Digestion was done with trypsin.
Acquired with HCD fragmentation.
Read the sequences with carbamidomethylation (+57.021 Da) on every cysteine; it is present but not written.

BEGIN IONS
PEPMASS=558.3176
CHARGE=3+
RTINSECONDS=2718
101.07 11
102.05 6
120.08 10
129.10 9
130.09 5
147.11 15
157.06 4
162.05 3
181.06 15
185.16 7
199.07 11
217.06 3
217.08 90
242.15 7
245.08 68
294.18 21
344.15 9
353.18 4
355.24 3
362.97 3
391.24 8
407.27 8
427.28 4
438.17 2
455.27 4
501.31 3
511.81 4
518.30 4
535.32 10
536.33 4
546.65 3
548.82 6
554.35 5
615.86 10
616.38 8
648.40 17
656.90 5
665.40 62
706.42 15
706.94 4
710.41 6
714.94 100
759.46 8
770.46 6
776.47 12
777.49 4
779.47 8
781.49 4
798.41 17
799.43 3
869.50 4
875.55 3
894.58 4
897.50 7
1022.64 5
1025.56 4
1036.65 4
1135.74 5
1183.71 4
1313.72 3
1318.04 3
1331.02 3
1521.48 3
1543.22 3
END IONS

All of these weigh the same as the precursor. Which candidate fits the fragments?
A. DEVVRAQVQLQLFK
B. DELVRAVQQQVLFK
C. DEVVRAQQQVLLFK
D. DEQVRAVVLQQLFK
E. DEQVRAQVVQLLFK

Answer: A (DEVVRAQVQLQLFK). Number of matched b and y ions: 12 for A, 6 for B, 10 for C, 9 for D and 7 for E.

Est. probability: 0.99
Annotated peaks: 147.11 -> y1, 294.18 -> y2, 407.27 -> y3, 535.32 -> y4, 648.40 -> y5, 776.47 -> y6, 615.86 -> y10 2+, 665.40 -> y11 2+, 714.94 -> y12 2+, 245.08 -> b2, 344.15 -> b3, 798.41 -> b7, 129.10 -> y1-H2O, 130.09 -> y1-NH3, 518.30 -> y4-NH3, 656.90 -> y11-NH3 2+, 706.42 -> y12-NH3 2+, 770.46 -> y13-H2O 2+, 217.08 -> a2, 242.15 -> int QL, 455.27 -> int VRAQ, 101.07 -> Q immonium, 102.05 -> E immonium, 120.08 -> F immonium